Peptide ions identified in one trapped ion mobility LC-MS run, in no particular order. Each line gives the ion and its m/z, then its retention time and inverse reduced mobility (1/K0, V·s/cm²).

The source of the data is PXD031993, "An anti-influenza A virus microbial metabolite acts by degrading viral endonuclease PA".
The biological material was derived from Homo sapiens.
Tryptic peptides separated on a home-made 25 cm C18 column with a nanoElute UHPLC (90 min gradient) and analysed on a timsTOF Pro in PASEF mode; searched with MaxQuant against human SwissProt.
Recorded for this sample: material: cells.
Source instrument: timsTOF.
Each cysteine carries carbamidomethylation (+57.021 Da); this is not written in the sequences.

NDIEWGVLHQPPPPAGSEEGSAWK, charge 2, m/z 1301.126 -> 1/K0 1.335, RT 55.3 min
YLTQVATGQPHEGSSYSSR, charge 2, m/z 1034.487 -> 1/K0 1.154, RT 20.3 min
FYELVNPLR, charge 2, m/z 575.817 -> 1/K0 0.900, RT 59.0 min
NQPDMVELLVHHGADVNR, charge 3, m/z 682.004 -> 1/K0 0.932, RT 50.8 min
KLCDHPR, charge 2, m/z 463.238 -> 1/K0 0.817, RT 4.1 min
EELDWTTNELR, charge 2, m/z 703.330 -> 1/K0 1.000, RT 47.6 min
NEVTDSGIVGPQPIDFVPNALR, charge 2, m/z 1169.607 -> 1/K0 1.255, RT 78.7 min
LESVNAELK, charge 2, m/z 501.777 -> 1/K0 0.872, RT 22.9 min
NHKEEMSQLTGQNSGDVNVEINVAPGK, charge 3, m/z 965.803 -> 1/K0 1.019, RT 37.4 min
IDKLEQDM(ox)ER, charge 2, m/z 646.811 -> 1/K0 0.958, RT 8.1 min
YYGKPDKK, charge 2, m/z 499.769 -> 1/K0 0.823, RT 6.0 min
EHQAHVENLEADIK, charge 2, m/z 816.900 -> 1/K0 1.092, RT 19.1 min
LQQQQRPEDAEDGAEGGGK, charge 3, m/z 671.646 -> 1/K0 0.877, RT 7.3 min
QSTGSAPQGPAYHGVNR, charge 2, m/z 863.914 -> 1/K0 1.067, RT 10.3 min
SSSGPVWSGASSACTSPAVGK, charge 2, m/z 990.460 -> 1/K0 1.148, RT 33.3 min
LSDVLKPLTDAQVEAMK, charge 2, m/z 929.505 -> 1/K0 1.193, RT 54.8 min
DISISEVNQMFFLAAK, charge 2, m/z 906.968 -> 1/K0 1.131, RT 86.3 min
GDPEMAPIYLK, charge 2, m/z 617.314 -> 1/K0 0.928, RT 47.0 min
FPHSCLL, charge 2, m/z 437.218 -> 1/K0 0.810, RT 40.8 min
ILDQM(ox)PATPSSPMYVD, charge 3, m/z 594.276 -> 1/K0 0.833, RT 32.7 min
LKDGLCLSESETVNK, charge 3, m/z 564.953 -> 1/K0 0.815, RT 27.1 min
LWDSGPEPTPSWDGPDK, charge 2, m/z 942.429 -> 1/K0 1.119, RT 51.7 min
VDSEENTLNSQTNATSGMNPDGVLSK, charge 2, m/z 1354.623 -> 1/K0 1.333, RT 42.4 min
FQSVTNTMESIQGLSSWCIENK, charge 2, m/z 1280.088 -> 1/K0 1.320, RT 75.7 min
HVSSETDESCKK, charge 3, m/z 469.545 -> 1/K0 0.768, RT 0.9 min
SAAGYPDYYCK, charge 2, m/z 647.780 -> 1/K0 0.923, RT 22.8 min